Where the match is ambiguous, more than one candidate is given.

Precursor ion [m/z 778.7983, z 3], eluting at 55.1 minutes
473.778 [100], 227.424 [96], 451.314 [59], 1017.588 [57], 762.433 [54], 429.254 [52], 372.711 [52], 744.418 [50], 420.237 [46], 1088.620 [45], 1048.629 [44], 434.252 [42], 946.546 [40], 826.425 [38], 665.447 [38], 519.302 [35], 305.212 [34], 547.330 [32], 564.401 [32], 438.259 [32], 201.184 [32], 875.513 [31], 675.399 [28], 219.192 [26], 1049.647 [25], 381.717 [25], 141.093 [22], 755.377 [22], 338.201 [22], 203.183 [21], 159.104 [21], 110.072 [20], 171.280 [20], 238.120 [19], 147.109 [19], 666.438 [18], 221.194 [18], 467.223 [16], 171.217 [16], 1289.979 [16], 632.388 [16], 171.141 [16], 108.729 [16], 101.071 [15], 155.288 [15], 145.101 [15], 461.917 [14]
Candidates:
#1 [iTRAQ8plex]-ELQSLAAAVVPSAQTLK[iTRAQ8plex] (99%)
Molecular formula: C90[13C]14H180N26[15N]2O31; Share of listed intensity explained: 40%; Cleavages seen: 12 of 16; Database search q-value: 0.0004; Measured neutral mass: 2333.373 Da; Order taken from the database: P11-Q14
Assignments: 101.071 [Imm-Q]; 305.212 [cleaved tag]; 434.252 [b(1)]; 451.314 [y(1)]; 547.330 [b(2)]; 564.401 [y(2)]; 665.447 [y(3)]; 675.399 [b(3)]; 744.418 [b(4)-H2O]; 762.433 [b(4)]; 875.513 [b(5)]; 946.546 [b(6)]; 1017.588 [b(7)]; 1048.629 [y(7)]; 1088.620 [b(8)]

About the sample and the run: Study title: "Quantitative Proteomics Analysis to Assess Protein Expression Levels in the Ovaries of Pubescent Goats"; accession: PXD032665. Organism of origin: Capra hircus. enzyme=trypsin. Instrument of acquisition: Q Exactive HF.